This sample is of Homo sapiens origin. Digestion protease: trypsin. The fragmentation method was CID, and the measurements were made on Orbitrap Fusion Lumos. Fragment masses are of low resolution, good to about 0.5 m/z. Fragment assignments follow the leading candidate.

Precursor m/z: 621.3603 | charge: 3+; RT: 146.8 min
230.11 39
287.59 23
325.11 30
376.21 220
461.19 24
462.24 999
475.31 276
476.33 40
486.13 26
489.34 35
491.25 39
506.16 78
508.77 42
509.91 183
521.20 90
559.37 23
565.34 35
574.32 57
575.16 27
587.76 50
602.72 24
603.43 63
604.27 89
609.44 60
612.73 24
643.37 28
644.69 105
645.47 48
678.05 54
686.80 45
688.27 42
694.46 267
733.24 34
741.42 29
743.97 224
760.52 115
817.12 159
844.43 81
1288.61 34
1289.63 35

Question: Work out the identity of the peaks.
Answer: [(376.21, "y1 +K(tmt)"), (475.31, "y2 +V"), (574.32, "y3 +V"), (287.59, "y3++"), (461.19, "y6++ +LYA"), (509.91, "y7++ +P"), (559.37, "y8++ +V"), (587.76, "y9++ +G"), (688.27, "b6"), (844.43, "b8 +GV"), (609.44, "b11++ +PLY"), (1288.61, "b12 +A"), (694.46, "b13++ +V"), (743.97, "b14++ +V"), (462.24, "b9-H2O++"), (644.69, "y10++ or b12++"), (476.33, "y2 isotope"), (1289.63, "b12 isotope")]

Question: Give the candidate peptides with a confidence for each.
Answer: {"SMLDQLGVPLYAVVK(tmt)": 0.99}

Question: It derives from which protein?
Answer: Peroxiredoxin-like 2A (PRXL2A, Q9BRX8), residues 100 to 114.

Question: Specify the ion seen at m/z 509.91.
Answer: m/z: 509.91 | Ion: y7++ | Description: the last 7 residues (PLYAVVK), charge 2+